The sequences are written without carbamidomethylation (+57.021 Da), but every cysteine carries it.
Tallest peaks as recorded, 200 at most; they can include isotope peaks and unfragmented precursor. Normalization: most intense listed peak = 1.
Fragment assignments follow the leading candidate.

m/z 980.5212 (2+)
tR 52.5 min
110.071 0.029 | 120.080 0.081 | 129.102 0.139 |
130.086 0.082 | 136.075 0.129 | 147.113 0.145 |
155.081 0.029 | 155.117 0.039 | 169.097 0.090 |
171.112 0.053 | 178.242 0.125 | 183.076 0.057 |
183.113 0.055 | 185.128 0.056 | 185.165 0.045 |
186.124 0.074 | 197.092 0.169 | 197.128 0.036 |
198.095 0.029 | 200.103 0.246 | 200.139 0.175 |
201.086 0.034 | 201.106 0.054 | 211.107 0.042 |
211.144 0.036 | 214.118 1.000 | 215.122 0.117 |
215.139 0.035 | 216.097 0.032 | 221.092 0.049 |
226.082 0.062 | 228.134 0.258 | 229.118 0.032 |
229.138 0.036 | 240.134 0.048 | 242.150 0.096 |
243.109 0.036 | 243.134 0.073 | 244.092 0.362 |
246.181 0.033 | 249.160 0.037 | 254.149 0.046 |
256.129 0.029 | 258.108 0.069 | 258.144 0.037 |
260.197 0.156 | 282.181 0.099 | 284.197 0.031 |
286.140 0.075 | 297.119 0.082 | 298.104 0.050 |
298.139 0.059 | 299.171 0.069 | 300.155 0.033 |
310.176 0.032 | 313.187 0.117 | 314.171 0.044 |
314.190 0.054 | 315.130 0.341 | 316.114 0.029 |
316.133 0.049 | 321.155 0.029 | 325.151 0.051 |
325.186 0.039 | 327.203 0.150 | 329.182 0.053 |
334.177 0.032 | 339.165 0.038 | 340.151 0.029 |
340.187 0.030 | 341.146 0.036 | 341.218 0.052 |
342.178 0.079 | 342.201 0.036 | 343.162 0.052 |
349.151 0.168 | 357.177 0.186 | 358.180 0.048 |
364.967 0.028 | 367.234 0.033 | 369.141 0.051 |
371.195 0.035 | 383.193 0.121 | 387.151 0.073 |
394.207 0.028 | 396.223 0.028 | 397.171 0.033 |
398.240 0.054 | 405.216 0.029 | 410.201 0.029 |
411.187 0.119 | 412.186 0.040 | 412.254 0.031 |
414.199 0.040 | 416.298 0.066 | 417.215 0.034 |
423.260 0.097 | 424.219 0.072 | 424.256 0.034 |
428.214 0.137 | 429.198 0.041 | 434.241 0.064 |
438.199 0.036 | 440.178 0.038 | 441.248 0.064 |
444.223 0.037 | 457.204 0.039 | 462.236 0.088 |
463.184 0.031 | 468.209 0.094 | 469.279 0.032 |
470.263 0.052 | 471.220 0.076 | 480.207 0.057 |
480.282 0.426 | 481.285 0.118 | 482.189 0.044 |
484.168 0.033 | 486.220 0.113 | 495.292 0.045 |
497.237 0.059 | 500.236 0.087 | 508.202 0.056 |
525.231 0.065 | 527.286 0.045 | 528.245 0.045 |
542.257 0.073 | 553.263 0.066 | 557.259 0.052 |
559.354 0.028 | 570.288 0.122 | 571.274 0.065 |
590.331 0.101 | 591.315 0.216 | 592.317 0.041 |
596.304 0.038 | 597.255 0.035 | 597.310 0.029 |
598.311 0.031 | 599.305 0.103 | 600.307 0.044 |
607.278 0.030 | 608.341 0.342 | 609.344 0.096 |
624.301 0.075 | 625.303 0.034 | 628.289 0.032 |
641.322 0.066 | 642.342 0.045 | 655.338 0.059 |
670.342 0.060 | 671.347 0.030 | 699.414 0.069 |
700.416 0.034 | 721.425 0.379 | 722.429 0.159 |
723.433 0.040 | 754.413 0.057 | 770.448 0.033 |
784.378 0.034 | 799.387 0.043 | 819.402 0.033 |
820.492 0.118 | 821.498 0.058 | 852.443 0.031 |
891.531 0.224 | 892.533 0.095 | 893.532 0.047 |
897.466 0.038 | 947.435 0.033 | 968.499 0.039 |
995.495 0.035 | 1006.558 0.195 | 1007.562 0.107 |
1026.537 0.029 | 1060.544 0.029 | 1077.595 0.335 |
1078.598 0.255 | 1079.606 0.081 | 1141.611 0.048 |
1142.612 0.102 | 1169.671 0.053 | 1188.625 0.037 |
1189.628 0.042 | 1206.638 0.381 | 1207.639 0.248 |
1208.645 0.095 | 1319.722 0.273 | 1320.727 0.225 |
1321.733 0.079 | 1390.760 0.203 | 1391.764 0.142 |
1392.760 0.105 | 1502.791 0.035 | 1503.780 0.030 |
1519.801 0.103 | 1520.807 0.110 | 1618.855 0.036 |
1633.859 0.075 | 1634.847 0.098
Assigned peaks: 129.102 y1-H2O; 130.086 y1-NH3; 136.075 immonium Y; 147.113 y1; 171.112 internal AV; 183.076 internal EA-H2O; 185.128 internal AL; 186.124 a2; 197.092 b2-NH3; 198.095 b2-NH3 isotope; 200.139 internal NI-CO; 201.086 internal EA; 214.118 b2; 215.122 b2 isotope; 215.139 internal LE-CO; 216.097 internal NE-CO; 221.092 internal GY; 226.082 internal NE-H2O; 228.134 internal NI; 229.138 internal NI isotope; 242.150 internal IQ; 243.134 internal LE; 244.092 internal NE; 258.108 internal ADA; 260.197 y2; 284.197 internal AVI; 286.140 internal DAV; 297.119 internal NEA-H2O; 298.104 internal EAD-H2O; 299.171 internal IQG; 310.176 b3-NH3; 314.171 internal EAL; 315.130 internal NEA; 316.114 internal EAD; 316.133 internal NEA isotope; 327.203 b3; 334.177 internal GYI; 339.165 internal INE-H2O; 341.218 internal VIQ; 342.178 internal NIN; 349.151 internal QGY; 357.177 internal INE; 358.180 internal INE isotope; 387.151 internal EADA; 398.240 internal VIQG; 412.254 internal AVIQ; 423.260 y3; 424.219 b4-NH3; 428.214 internal INEA; 429.198 internal LEAD; 441.248 b4; 462.236 internal IQGY; 471.220 internal NINE; 480.282 y4; 481.285 y4 isotope; 553.263 b5-NH3; 570.288 b5; 591.315 y5-NH3; 592.317 y5-NH3 isotope; 608.341 y5; 609.344 y5 isotope; 624.301 b6-NH3; 625.303 b6-NH3 isotope; 641.322 b6; 721.425 y6; 722.429 y6 isotope; 723.433 y6 2nd isotope; 754.413 b7; 820.492 y7; 821.498 y7 isotope; 891.531 y8; 892.533 y8 isotope; 893.532 y8 2nd isotope; 1006.558 y9; 1007.562 y9 isotope; 1077.595 y10; 1078.598 y10 isotope; 1079.606 y10 2nd isotope; 1188.625 y11-H2O; 1189.628 y11-H2O isotope; 1206.638 y11; 1207.639 y11 isotope; 1208.645 y11 2nd isotope; 1319.722 y12; 1320.727 y12 isotope; 1321.733 y12 2nd isotope; 1390.760 y13; 1391.764 y13 isotope; 1392.760 y13 2nd isotope; 1519.801 y14; 1520.807 y14 isotope
Ranking:
  VNINEALEADAVIQGYIK, 99%
Formula: C87H142N22O29
Calculated monoisotopic mass: 1959.0313 Da
Cleavages seen: 16 of 17
Measured neutral mass: 1959.028 Da
Termini: one end was not made by the enzyme
Residues whose order the peaks leave open: V1-N2

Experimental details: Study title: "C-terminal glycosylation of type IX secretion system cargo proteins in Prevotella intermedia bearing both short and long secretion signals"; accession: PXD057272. Sample source (organism): Prevotella intermedia ATCC 25611 = DSM 20706. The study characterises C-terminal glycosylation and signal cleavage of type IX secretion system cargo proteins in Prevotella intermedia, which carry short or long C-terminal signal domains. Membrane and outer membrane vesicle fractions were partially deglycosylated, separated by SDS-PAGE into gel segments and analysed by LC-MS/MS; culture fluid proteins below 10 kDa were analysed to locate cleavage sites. Protein digestion was performed with trypsin. Instrument = Orbitrap Fusion Lumos.